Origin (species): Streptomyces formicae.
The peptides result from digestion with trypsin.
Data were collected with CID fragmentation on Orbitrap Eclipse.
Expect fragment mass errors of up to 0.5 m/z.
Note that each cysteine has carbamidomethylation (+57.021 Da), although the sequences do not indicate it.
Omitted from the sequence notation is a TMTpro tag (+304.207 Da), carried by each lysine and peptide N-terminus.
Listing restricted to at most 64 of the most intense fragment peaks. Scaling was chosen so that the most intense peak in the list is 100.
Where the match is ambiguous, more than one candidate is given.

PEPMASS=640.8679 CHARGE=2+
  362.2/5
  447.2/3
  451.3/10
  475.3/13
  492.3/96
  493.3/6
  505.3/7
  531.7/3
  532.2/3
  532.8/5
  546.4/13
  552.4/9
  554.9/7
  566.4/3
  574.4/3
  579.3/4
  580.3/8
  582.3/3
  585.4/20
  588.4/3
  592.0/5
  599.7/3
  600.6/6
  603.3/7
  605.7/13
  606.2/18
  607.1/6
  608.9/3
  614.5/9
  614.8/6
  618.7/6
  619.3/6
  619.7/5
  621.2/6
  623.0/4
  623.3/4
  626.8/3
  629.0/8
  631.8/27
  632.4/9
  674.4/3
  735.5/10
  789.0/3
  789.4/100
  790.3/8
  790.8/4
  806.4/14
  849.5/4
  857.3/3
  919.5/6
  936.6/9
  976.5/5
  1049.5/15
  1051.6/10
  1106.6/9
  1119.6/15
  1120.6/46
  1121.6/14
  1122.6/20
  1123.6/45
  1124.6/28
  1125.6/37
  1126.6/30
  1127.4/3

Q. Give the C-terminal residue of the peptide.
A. Arginine, symbol R.

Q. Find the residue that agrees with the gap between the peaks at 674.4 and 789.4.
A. Subtraction gives 115.0, which matches the residue mass of aspartate (D) (115.0).

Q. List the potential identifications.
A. GLAGADFLGR
Match confidence: 99%

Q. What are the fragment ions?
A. [(492.3, "y4"), (735.5, "y7"), (806.4, "y8"), (919.5, "y9"), (362.2, "b1"), (475.3, "b2"), (546.4, "b3"), (603.3, "b4"), (674.4, "b5"), (789.4, "b6"), (936.6, "b7"), (1049.5, "b8"), (1106.6, "b9"), (451.3, "y9-H2O²⁺"), (585.4, "b4-H2O"), (631.8, "precursor-H2O²⁺"), (493.3, "y4 isotope"), (790.3, "b6 isotope")]

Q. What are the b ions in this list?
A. b1, b2, b3, b4, b5, b6, b7, b8 and b9.

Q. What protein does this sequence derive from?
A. D-3-phosphoglycerate dehydrogenase (KY5_5669, A0A291QGP0), residues 211 to 220.